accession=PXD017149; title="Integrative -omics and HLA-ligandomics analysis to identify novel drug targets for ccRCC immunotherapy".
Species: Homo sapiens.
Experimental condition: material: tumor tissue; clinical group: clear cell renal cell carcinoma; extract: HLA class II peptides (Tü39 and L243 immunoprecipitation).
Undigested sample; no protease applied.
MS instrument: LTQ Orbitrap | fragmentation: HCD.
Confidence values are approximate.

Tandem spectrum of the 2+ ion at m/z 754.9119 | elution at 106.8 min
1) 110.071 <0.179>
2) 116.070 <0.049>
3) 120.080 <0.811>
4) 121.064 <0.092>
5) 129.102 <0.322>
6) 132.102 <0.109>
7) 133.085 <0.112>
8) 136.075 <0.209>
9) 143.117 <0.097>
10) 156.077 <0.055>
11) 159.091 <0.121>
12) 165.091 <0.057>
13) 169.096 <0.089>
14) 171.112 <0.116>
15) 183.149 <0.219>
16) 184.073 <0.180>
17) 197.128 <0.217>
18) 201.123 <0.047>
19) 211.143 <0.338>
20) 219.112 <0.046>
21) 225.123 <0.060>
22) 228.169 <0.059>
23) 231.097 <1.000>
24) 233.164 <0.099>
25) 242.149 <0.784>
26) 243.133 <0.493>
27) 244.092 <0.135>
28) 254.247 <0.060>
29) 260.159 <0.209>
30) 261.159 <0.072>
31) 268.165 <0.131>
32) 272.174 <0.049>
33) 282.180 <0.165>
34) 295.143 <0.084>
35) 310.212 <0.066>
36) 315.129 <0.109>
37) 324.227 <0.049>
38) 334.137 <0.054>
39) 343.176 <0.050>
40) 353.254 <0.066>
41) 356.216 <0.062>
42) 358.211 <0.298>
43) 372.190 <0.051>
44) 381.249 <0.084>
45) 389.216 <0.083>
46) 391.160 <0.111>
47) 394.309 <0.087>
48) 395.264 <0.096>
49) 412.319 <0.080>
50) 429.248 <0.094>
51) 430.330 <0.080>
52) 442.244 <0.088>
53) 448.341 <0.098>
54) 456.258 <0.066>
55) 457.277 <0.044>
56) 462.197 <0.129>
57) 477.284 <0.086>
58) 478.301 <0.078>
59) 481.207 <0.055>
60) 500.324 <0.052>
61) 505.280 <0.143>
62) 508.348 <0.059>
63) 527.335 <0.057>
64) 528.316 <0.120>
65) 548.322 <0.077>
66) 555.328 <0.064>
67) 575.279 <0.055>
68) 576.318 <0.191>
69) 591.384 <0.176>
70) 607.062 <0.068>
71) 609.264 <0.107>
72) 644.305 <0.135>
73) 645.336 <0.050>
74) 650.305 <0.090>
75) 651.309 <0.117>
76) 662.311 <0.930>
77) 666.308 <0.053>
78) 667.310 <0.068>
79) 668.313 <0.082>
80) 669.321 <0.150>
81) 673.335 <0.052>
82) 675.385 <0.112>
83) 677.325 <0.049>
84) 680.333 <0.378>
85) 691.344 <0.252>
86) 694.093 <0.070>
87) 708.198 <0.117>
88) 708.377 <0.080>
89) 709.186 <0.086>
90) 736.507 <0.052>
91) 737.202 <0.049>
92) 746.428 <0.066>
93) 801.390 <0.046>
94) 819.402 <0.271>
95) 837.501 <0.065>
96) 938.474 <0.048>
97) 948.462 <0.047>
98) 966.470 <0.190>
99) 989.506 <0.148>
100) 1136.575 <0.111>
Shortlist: {"VAPLFFADQFLQL": "99%"}
Molecular formula: C75H109N15O18 | Precursor mass error: +1.2 ppm | Intensity explained: 25% | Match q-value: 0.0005 | Source protein: Lysosomal alpha-glucosidase (GAA, P10253) | Protein positions: 236-248 | Organism: Homo sapiens | Neutral mass: 1507.809 Da | Residues the ladder does not order: V1-A2, D8-Q9
Assignments:
120.080 → F immonium
132.102 → y1+
143.117 → a2+
171.112 → b2+
242.149 → y2-H2O+
243.133 → y2-NH3+
260.159 → y2+
268.165 → b3+
353.254 → a4+
356.216 → y3-NH3+
381.249 → b4+
500.324 → a5+
528.316 → b5+
675.385 → b6+
746.428 → b7+
989.506 → b9+
1136.575 → b10+